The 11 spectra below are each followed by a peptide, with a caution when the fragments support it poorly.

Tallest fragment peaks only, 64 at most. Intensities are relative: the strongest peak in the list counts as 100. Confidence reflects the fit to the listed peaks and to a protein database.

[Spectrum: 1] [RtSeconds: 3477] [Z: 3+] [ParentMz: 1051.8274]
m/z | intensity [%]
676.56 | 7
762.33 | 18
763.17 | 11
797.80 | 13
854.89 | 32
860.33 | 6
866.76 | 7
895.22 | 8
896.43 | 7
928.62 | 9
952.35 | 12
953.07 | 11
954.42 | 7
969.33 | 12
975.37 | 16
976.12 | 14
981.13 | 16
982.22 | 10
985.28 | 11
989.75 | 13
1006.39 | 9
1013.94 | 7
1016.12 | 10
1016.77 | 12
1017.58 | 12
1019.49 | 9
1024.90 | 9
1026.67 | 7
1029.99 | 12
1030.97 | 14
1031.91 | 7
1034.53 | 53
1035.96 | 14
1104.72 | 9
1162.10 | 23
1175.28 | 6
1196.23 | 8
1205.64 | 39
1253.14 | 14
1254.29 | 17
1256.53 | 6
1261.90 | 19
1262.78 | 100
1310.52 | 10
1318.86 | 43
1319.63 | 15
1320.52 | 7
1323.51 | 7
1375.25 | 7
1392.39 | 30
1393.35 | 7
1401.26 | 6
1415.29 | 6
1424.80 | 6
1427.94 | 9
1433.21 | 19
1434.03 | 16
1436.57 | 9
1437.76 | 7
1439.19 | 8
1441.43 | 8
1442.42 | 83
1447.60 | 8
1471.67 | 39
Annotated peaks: [(762.33, "y_14++"), (854.89, "y_16++ +LA"), (989.75, "y_19++ +NGV"), (1104.72, "y_21++ +DD"), (1318.86, "y_25++"), (1392.39, "y_26++ +M[+15.9949]"), (1427.94, "y_27++ +A"), (952.35, "y_27+++"), (1196.23, "y_23-H2O++"), (1375.25, "b_27-H2O++"), (797.80, "y_15++ or y_23-H2O+++"), (928.62, "y_26+++ or b_9-H2O+")]
Peptide call: VLSAM[+15.9949]INSNDDNGVLAGNWSGTYTGGRDPR (confidence 90%)

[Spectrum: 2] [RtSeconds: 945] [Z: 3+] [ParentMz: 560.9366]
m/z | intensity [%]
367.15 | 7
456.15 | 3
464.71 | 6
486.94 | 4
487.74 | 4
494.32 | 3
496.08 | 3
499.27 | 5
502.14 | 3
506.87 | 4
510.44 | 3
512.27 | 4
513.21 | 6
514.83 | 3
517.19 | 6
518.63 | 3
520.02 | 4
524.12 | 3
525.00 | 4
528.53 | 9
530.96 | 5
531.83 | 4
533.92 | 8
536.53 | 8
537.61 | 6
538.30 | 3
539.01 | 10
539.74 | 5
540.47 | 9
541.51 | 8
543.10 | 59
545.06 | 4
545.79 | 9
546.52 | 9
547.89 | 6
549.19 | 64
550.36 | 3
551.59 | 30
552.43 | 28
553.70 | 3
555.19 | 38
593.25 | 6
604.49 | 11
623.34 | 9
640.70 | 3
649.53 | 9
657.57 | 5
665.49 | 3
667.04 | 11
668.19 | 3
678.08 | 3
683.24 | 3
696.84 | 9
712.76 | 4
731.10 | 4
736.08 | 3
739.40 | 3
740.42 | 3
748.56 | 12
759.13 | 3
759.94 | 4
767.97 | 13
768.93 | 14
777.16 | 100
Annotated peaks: [(367.15, "y_3+ +YGK"), (623.34, "y_10++"), (667.04, "y_11++ +S"), (748.56, "y_12++ +Y"), (777.16, "y_13++ +G"), (767.97, "b_13++ or y_13-H2O++"), (555.19, "prec-H2O+++")]
Peptide call: KGYSPTHREEEYGK (confidence 95%)

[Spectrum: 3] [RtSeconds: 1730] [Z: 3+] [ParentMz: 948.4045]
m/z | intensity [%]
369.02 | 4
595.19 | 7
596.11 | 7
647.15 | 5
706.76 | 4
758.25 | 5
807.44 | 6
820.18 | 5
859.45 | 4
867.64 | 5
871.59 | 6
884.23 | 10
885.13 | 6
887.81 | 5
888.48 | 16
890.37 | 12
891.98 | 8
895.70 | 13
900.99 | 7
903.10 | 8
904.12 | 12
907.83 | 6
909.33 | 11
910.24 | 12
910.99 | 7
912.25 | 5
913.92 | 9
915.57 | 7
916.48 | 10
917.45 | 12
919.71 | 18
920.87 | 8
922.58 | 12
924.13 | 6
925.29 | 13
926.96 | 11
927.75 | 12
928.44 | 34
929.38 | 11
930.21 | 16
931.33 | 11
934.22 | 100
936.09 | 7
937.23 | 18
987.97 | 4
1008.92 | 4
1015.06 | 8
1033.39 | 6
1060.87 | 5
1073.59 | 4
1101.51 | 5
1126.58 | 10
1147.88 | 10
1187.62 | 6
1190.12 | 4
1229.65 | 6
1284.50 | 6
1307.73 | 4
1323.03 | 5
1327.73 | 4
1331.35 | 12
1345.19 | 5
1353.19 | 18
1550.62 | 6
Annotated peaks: [(647.15, "y_6+"), (1284.50, "y_12+"), (706.76, "y_13++ +Q"), (1073.59, "y_19++"), (1187.62, "y_22++ +GGN")]
Peptide call: QPMLGGNPRM[+15.9949]MDSQENYGSSM[+15.9949]GGPNR (confidence 15%); alternatively QPMLGGNPRMM[+15.9949]DSQENYGSSM[+15.9949]GGPNR (confidence 15%)

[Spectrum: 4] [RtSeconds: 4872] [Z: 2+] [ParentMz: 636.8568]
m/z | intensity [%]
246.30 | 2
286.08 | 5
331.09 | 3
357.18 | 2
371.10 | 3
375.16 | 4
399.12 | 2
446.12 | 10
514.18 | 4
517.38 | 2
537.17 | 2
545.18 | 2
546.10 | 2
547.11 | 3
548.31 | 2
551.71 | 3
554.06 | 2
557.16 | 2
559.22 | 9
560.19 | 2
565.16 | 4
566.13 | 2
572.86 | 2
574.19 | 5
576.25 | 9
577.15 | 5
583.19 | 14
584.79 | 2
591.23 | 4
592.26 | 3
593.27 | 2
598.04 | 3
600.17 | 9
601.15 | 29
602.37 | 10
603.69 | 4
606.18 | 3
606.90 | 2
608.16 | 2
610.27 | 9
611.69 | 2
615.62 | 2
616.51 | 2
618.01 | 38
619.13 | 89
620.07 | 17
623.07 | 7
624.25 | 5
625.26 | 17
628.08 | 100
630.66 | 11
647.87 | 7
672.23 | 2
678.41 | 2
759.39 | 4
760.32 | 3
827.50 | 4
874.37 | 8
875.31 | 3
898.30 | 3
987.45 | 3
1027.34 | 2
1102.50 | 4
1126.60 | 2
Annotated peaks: [(375.16, "y_3+ +EVK"), (446.12, "y_4+ +A"), (559.22, "y_5+ +I"), (672.23, "y_6+ +I"), (601.15, "b_6+"), (898.30, "b_9+ +IIA"), (1027.34, "b_10+ +E"), (1126.60, "b_11+ +V"), (357.18, "y_3-H2O+"), (583.19, "b_6-H2O+"), (628.08, "prec-H2O++"), (560.19, "y_5+ iso1")]
Peptide call: SLDLDGIIAEVK (confidence 65%)

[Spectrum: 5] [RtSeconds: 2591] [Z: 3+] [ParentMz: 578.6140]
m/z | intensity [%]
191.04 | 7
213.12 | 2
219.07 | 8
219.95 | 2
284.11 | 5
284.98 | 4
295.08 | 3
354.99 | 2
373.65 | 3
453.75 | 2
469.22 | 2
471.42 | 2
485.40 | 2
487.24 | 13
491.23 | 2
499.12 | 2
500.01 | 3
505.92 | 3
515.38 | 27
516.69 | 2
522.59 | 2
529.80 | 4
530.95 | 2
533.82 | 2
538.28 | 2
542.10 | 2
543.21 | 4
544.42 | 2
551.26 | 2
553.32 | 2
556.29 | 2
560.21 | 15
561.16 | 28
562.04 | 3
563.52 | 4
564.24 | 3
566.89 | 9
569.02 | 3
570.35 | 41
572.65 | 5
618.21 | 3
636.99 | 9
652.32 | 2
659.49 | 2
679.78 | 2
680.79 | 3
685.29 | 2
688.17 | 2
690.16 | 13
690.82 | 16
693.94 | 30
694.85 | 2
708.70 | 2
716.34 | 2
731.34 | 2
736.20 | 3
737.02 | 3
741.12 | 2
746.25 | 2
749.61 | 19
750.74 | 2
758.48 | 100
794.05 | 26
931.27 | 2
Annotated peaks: [(659.49, "y_5+"), (515.38, "y_8++ +PWS"), (636.99, "y_10++ +DQ"), (693.94, "y_11++ +N"), (758.48, "y_12++ +E"), (794.05, "y_13++ +A"), (219.07, "b_2+ +FA"), (716.34, "b_12++"), (570.35, "y_9-H2O++"), (749.61, "y_12-H2O++"), (560.21, "b_5-NH3+"), (191.04, "a_2+")]
Peptide call: FAENDQPWSENIKR (confidence 90%)

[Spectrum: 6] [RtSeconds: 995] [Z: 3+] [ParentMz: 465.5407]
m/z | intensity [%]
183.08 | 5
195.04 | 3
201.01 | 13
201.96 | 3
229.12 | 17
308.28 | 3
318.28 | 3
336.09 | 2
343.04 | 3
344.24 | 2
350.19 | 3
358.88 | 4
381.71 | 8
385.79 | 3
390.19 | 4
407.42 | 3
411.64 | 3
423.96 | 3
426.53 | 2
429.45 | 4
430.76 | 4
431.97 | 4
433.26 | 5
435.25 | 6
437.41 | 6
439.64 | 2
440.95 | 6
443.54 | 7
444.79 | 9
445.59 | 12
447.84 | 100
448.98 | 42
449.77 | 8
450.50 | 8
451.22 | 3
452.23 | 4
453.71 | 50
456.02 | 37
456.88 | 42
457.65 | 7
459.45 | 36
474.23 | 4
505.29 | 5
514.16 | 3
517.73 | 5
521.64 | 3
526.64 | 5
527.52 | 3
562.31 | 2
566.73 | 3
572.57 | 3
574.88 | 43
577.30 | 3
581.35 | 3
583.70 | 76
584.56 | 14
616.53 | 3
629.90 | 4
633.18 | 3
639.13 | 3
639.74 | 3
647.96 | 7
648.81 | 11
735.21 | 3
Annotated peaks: no ion series assigned
Peptide call: none found

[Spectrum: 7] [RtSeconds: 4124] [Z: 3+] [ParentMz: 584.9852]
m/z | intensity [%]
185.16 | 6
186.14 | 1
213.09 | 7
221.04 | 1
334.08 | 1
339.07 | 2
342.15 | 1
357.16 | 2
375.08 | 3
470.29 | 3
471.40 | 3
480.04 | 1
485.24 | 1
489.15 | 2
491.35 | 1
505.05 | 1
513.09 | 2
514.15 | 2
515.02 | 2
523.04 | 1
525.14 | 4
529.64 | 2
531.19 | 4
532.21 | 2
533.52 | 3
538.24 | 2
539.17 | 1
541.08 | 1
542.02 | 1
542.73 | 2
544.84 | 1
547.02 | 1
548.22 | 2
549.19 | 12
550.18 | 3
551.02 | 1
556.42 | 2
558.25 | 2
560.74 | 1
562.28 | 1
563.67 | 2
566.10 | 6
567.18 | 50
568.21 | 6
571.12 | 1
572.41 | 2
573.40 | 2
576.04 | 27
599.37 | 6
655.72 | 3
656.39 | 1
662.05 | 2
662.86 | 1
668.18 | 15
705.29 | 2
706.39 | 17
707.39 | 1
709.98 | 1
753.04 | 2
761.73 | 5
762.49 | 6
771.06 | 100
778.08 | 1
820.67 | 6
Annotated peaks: no ion series assigned
Peptide call: no peptide assigned

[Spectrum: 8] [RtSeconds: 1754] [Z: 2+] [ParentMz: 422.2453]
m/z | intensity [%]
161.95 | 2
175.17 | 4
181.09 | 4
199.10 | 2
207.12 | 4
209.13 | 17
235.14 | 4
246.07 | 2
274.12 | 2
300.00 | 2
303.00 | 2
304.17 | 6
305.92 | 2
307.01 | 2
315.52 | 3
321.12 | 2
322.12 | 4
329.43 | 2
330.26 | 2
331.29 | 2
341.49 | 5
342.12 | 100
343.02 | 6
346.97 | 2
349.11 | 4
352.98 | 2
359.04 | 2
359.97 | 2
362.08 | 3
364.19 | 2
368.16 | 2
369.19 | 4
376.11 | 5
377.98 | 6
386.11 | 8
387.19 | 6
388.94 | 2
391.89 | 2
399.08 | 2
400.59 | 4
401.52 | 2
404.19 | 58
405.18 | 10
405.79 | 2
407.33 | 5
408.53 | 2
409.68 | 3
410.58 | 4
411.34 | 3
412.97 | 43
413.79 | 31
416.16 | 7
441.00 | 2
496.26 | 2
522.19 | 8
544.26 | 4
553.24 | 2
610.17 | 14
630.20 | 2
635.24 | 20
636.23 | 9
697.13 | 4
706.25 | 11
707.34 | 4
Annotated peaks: [(175.17, "y_1+ +R"), (522.19, "y_4+ +YLA"), (635.24, "y_5+ +L"), (706.25, "y_6+ +A"), (209.13, "b_2+ +HA"), (322.12, "b_3+ +L"), (342.12, "y_3-NH3+"), (304.17, "b_3-H2O+"), (181.09, "a_2+"), (412.97, "prec-H2O++"), (636.23, "y_5+ iso1"), (707.34, "y_6+ iso1")]
Peptide call: HALYLAR (confidence 80%)

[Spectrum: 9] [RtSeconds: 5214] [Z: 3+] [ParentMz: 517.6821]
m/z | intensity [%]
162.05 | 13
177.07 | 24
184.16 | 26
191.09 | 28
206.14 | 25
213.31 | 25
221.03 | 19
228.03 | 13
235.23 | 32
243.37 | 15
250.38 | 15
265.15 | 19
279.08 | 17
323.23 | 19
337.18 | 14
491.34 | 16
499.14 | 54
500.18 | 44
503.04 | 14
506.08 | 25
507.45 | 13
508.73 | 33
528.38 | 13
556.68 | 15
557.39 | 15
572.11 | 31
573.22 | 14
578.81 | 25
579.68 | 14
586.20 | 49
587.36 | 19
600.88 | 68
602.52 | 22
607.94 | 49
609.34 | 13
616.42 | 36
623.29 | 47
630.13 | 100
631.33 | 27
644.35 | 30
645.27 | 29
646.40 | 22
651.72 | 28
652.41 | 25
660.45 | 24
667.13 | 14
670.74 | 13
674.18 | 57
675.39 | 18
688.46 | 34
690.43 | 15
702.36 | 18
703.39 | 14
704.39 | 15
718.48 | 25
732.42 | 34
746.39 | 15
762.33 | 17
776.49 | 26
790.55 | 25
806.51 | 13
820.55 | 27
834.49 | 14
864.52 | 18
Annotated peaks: no ion series assigned
Peptide call: unidentified

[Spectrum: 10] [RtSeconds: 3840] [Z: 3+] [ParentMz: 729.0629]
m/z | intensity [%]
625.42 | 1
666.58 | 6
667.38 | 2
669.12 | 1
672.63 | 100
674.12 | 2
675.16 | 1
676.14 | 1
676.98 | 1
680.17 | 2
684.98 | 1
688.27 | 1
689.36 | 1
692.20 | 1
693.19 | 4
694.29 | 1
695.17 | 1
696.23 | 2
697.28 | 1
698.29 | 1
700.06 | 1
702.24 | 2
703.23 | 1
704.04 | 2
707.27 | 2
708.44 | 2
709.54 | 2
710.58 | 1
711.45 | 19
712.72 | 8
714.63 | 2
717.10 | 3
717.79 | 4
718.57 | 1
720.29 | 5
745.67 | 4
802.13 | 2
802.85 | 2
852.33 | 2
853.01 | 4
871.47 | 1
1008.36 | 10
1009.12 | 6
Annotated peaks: no ion series assigned
Peptide call: unidentified

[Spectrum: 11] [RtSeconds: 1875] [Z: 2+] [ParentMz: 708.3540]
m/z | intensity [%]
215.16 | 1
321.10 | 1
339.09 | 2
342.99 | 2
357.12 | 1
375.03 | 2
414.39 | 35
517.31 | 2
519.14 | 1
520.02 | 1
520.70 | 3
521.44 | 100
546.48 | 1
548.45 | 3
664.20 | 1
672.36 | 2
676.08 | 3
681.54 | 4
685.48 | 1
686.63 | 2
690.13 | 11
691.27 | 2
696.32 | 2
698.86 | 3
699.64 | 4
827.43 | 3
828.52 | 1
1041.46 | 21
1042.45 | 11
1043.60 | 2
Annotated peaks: no ion series assigned
Peptide call: not identified

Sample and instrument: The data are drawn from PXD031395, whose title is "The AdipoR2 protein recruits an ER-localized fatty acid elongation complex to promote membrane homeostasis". The study covers Caenorhabditis elegans and Homo sapiens. Digestion was done with trypsin. Fragment ions were generated by CID. Fragment masses are of low resolution, good to about 0.5 m/z.